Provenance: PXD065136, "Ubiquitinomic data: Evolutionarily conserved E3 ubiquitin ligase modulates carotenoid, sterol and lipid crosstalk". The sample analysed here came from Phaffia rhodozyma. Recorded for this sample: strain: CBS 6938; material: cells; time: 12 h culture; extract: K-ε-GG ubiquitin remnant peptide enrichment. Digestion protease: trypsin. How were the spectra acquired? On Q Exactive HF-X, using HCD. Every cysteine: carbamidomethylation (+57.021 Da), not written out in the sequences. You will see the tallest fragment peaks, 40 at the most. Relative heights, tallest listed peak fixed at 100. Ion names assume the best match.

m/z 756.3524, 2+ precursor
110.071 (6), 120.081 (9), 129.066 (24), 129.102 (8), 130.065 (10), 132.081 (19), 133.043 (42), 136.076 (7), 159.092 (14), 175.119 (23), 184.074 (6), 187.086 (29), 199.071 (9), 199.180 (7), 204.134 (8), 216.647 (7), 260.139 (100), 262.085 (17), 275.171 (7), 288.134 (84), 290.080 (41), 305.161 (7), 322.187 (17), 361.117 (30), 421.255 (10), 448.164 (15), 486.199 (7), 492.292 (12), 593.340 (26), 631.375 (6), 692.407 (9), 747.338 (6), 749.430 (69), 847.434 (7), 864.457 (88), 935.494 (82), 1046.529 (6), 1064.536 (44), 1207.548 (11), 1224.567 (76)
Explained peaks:
175.119  y1 +R
322.187  y2 +F
421.255  y3 +V
492.292  y4 +A
593.340  y5 +T
692.407  y6 +V
749.430  y7 +G
864.457  y8 +N[Deamidated]
935.494  y9 +A
1064.536  y10 +E
1224.567  y11 +C
288.134  b2 +TW
448.164  b3 +C
305.161  y2-NH3
847.434  y8-NH3
1046.529  y10-H2O
1207.548  y11-NH3
260.139  a2
747.338  prec-H2O++
262.085  internal-CE-CO
290.080  internal-CE
361.117  internal-CEA
120.081  immonium F
133.043  immonium C(cam)
159.092  immonium W
Putative IDs:
1. TWCEAN[Deamidated]GVTAVFR, 0.99
Modified residues: deamidation on N6
Theoretical neutral mass: 1510.6875 Da
Mass error: +1.8 ppm
Cleavages seen: 11 of 12
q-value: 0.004
Source protein: Serine/threonine-protein phosphatase (A0A0F7SFV5)
Taxon: Phaffia rhodozyma
Precursor neutral mass: 1510.690 Da